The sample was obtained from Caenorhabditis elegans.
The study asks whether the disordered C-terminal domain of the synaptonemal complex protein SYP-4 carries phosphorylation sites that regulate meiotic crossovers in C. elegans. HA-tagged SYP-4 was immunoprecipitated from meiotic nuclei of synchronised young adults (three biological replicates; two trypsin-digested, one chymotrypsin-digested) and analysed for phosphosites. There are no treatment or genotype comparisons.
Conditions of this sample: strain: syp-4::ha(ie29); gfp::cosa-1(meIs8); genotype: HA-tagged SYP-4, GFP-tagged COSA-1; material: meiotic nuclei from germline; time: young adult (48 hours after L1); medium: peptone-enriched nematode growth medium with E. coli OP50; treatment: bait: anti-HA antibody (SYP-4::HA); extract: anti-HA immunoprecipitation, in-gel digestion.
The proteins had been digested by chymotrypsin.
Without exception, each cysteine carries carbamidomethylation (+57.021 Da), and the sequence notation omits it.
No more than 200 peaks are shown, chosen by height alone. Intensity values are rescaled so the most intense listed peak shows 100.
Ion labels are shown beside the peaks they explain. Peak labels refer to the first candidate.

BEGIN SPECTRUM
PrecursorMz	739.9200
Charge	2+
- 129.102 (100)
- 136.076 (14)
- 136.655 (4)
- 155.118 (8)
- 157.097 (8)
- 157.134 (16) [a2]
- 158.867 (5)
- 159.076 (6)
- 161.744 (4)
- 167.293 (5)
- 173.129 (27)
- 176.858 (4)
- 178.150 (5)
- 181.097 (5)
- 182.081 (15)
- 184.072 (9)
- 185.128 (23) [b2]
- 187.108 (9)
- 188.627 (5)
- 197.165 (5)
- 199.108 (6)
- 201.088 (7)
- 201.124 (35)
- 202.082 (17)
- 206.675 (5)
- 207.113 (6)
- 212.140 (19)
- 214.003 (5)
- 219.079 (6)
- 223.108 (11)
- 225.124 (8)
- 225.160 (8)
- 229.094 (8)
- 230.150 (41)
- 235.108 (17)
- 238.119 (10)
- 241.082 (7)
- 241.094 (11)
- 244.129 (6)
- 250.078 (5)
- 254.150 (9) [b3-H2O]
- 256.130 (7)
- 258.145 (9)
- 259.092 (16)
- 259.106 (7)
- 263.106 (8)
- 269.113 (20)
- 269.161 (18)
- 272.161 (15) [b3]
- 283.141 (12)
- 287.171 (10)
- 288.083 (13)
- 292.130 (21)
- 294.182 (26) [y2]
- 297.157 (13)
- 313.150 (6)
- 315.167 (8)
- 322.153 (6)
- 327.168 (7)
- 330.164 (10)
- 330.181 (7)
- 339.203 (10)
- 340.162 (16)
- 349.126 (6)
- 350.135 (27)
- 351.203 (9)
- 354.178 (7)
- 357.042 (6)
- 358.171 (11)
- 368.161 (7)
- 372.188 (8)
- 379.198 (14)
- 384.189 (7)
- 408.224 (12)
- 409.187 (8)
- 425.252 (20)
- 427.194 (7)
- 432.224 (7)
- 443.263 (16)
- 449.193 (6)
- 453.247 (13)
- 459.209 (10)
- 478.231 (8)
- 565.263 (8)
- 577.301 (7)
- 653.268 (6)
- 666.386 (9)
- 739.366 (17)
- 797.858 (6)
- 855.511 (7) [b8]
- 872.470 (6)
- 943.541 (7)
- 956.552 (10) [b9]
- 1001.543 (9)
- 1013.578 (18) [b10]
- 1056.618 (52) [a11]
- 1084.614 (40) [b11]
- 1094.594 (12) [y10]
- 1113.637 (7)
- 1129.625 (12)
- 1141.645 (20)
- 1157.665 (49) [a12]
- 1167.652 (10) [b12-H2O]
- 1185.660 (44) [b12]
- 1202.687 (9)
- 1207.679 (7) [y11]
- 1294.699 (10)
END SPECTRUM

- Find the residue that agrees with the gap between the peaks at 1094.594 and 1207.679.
  The gap comes to 113.085. The residue that fits is leucine or isoleucine (L/I), residue mass 113.084.

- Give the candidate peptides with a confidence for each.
  LASIVRSQTGATKF
Confidence: near certain, 99%
Competing matches: -

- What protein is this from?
  C-type lectin domain-containing protein (clec-209, G5EBG4), residues 66 to 79.

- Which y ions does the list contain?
  y2, y10 and y11.

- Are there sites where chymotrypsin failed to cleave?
  The missed-cleavage count is 1, with no cut after L1.

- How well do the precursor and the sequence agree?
  The error is +0.1 ppm, given a calculated m/z of 739.9199.